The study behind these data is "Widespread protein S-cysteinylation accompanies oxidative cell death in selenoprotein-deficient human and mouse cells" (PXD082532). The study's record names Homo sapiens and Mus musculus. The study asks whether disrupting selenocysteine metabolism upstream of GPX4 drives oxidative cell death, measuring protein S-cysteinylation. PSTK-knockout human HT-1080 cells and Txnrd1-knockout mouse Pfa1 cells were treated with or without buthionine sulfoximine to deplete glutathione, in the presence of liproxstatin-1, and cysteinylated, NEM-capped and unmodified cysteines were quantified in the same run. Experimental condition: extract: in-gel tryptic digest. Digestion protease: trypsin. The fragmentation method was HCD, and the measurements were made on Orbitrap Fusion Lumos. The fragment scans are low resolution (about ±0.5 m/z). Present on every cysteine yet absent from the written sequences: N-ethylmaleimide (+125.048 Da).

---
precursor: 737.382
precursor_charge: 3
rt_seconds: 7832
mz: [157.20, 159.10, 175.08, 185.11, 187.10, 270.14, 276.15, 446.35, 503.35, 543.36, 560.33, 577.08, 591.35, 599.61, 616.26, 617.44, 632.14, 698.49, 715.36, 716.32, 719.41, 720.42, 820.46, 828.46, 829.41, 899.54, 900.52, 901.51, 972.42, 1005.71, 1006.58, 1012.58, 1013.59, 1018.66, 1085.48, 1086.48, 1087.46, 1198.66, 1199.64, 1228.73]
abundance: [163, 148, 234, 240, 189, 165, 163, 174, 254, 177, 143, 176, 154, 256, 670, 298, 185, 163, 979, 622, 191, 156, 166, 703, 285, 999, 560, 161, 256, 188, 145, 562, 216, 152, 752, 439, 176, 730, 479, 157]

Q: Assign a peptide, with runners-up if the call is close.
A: GELSGHFEDLLLAIVNCVR (high)

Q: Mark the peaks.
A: 157.20: y1-18, 159.10: a2, 175.08: y1, 187.10: b2, 543.36: b10^2+, 599.61: b11^2+, 616.26: y4, 617.44: y4 isotope, 715.36: y5, 828.46: y6, 899.54: y7, 900.52: y7 isotope, 972.42: b9, 1012.58: y8, 1013.59: y8 isotope, 1018.66: b18^2+, 1085.48: b10, 1086.48: b10 isotope, 1198.66: b11, 1199.64: b11 isotope

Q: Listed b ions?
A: b2, b9, b10, b11 and b18.

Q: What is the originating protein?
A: Annexin A3 (ANXA3, P12429, Homo sapiens), residues 230 to 248.

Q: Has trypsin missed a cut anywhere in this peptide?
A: None were missed.